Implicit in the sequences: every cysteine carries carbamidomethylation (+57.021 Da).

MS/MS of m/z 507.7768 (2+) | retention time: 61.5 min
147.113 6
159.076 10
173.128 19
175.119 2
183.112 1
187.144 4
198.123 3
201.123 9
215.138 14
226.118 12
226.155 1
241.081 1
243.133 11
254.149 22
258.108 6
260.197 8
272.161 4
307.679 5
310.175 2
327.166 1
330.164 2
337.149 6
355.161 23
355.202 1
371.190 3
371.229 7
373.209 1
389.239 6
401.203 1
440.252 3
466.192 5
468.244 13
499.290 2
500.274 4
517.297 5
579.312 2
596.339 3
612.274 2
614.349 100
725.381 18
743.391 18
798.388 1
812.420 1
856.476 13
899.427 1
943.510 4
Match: ASLEPQELK
Probability: 99%
Calculated monoisotopic mass: 1013.5393 Da | Mass error: -0.3 ppm | Share of listed intensity explained: 93% | Bond coverage: 8 of 8 | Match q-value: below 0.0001 | Protein match: Putative N-acetylneuraminic acid synthetase (neuB, Q6MMF1) | Residues whose order the peaks leave open: none
Peaks accounted for:
147.113 6 y1
159.076 10 b2
173.128 19 int(SL-CO)
175.119 2 unassigned
183.112 1 int(SL-H2O)
187.144 4 unassigned
198.123 3 int(PQ-CO)
201.123 9 int(SL)
215.138 14 int(LE-CO)
226.118 12 int(PQ)
226.155 1 unassigned
241.081 1 unassigned
243.133 11 int(LE)
254.149 22 b3-H2O
258.108 6 int(QE)
260.197 8 y2
272.161 4 b3
307.679 5 y5 2+
310.175 2 unassigned
327.166 1 unassigned
330.164 2 int(SLE)
337.149 6 int(EPQ-H2O)
355.161 23 int(EPQ)
355.202 1 unassigned
371.190 3 int(QEL)
371.229 7 y3-H2O
373.209 1 a4
389.239 6 y3
401.203 1 b4
440.252 3 unassigned
466.192 5 unassigned
468.244 13 int(LEPQ)
499.290 2 y4-H2O
500.274 4 y4-NH3
517.297 5 y4
579.312 2 unassigned
596.339 3 y5-H2O
612.274 2 unassigned
614.349 100 y5
725.381 18 y6-H2O
743.391 18 y6
798.388 1 unassigned
812.420 1 unassigned
856.476 13 y7
899.427 1 unassigned
943.510 4 y8

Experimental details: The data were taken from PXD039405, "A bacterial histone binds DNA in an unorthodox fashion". Conditions of this sample: organism: Bdellovibrio bacteriovorus; material: cells; extract: whole cell extract; method: Q Exactive, HCD, 120 min gradient. Enzymatic digestion was performed using trypsin. Ions fragmented via HCD.